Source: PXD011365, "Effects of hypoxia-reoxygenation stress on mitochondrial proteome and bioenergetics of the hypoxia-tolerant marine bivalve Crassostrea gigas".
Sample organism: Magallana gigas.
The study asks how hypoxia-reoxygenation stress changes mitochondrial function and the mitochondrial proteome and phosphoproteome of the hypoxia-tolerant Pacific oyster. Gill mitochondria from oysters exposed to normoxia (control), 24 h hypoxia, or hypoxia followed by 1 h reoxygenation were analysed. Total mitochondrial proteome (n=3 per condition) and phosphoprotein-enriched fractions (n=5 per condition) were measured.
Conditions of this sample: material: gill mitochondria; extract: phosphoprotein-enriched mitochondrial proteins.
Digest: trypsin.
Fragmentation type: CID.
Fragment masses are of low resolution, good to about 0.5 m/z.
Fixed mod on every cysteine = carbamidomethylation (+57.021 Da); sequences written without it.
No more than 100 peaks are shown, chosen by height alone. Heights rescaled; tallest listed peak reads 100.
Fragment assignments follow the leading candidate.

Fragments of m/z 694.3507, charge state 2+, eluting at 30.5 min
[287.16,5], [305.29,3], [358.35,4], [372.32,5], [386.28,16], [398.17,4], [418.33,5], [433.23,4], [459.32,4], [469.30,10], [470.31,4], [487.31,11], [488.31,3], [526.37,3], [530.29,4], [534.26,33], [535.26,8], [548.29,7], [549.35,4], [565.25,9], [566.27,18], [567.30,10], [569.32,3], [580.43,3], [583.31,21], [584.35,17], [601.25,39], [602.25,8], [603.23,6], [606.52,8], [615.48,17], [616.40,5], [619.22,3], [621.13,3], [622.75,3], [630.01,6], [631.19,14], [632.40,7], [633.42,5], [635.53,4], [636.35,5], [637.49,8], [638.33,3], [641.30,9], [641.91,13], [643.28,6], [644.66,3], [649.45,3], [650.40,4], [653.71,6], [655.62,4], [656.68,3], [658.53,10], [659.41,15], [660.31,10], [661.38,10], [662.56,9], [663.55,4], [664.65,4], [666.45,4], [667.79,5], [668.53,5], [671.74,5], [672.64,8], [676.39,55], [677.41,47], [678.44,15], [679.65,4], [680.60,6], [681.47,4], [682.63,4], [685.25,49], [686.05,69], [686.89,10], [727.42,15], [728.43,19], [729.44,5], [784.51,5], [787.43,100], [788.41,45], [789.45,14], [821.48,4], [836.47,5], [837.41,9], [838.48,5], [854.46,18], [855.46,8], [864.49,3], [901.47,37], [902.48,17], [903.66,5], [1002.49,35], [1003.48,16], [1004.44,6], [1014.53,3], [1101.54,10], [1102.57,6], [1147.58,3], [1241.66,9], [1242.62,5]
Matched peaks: 534.26 y4+, 787.43 y7+, 901.47 y8+, 1002.49 y9+, 1101.54 y10+, 287.16 b3+, 386.28 b4+, 487.31 b5+, 601.25 b6+, 854.46 b9+, 1014.53 b10+, 1241.66 b12+, 606.52 y11-H2O++, 469.30 b5-H2O+, 583.31 b6-H2O+, 836.47 b9-H2O+, 837.41 b9-NH3+, 459.32 a5+, 727.42 a8+, 685.25 prec-H2O++, 488.31 b5+ isotope, 535.26 y4+ isotope, 602.25 b6+ isotope, 788.41 y7+ isotope, 838.48 b9-NH3+ isotope, 855.46 b9+ isotope, 902.48 y8+ isotope, 1003.48 y9+ isotope, 1102.57 y10+ isotope, 1242.62 b12+ isotope
Peptide matches: {"ASQVTNPGVCQVK": "secure"}
Mods: only the fixed ones
Elemental formula: C57H98N18O20S
Precursor mass error: -4.1 ppm
Backbone bonds with an ion: 7 of 12
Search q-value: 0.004
Organism: Magallana gigas
Precursor neutral mass: 1386.687 Da
Order taken from the database: A1-Q3, P7-V9, Q11-V12